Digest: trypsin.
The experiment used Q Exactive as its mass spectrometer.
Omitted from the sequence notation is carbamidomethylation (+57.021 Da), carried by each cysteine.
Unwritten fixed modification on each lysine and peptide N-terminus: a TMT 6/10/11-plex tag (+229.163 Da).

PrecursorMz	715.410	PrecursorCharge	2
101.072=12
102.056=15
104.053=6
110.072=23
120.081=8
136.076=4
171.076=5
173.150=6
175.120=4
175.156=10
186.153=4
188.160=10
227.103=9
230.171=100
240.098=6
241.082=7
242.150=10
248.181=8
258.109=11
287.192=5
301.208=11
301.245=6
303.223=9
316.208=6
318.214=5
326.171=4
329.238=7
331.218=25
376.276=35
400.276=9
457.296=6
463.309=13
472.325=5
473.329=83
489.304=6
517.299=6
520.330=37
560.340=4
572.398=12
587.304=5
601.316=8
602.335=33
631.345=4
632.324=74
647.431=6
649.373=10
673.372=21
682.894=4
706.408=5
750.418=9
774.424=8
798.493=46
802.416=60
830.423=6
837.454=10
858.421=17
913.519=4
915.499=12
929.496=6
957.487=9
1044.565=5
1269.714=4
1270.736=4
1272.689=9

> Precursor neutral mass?
The neutral mass is 1428.805 Da, from (m/z − 1.00728) × 2.

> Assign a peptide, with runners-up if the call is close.
1. TWDPEVPK - 99%

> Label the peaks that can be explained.
102.056 → E immonium
230.171 → intact tag
303.223 → a1
326.171 → internal PEV
331.218 → b1
376.276 → y1
473.329 → y2
489.304 → a2
517.299 → b2
572.398 → y3
632.324 → b3
706.408 → precursor-18^2+
798.493 → y5
830.423 → a5
858.421 → b5
913.519 → y6
929.496 → a6
957.487 → b6

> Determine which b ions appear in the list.
b1, b2, b3, b5 and b6.